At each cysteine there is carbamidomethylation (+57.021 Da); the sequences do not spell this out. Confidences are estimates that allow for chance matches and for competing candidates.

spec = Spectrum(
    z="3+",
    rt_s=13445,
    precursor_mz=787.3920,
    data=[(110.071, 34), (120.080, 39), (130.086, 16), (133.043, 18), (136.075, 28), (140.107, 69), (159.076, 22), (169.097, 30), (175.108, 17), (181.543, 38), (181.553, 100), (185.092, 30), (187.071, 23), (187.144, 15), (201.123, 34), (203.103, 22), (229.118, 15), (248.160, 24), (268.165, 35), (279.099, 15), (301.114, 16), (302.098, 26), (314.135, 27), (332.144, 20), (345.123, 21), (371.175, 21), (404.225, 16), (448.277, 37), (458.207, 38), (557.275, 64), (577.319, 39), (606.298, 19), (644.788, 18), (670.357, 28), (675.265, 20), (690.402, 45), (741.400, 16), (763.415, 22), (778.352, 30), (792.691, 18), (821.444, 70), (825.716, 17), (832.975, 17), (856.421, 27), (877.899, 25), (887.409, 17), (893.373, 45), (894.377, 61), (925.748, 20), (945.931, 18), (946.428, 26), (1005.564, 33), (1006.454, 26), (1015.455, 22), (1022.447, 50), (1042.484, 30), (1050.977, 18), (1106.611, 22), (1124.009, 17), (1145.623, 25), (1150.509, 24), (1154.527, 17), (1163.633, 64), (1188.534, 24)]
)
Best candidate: TTEMETIYDLGTK(+56.03)MIESLTK
ID confidence: 0.90
Modified residues: propionylation on K13
Formula: C102H170N22O37S2
Calculated monoisotopic mass: 2359.1539 Da
Precursor mass error: +0.1 ppm
Bonds covered: 10 of 19
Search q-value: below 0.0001
Protein match: RuvB-like 2 (RUVBL2, Q9Y230)
Order not fixed by the main ion series: M4-L10, S17-L18, T19-K20
Peak identities:
ion	m/z
y2+	248.16
y4+	448.28
y5+	577.32
y6+	690.40
y7+	821.44
y8+	1005.56
y9+	1106.61
y10+	1163.63
b2+	203.10
b3+	332.14
y1-NH3+	130.09
y10-H2O+	1145.62
b2-H2O+	185.09
b3-H2O+	314.14
b6-H2O+	675.27
a2+	175.11
imm. Y	136.08

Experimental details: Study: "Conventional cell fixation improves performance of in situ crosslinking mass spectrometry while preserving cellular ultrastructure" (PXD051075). Species listed for the study: Escherichia coli and Homo sapiens. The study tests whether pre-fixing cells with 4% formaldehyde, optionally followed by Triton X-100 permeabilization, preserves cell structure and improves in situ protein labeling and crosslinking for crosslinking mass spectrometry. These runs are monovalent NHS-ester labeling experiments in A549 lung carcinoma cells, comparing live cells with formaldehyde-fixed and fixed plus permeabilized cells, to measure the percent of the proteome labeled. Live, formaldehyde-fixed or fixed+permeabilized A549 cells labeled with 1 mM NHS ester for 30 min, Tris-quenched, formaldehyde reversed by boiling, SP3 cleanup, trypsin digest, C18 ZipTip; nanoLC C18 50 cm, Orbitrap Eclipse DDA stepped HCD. Experimental condition: strain: A549; material: cells; treatment: no fixation; dose: 1 mM labeling reagent; time: 30 min labeling; medium: Ham's F-12K with 10% FBS. Enzymatic digestion was performed using trypsin. The measurements used Orbitrap Eclipse as the mass spectrometer and HCD for fragmentation.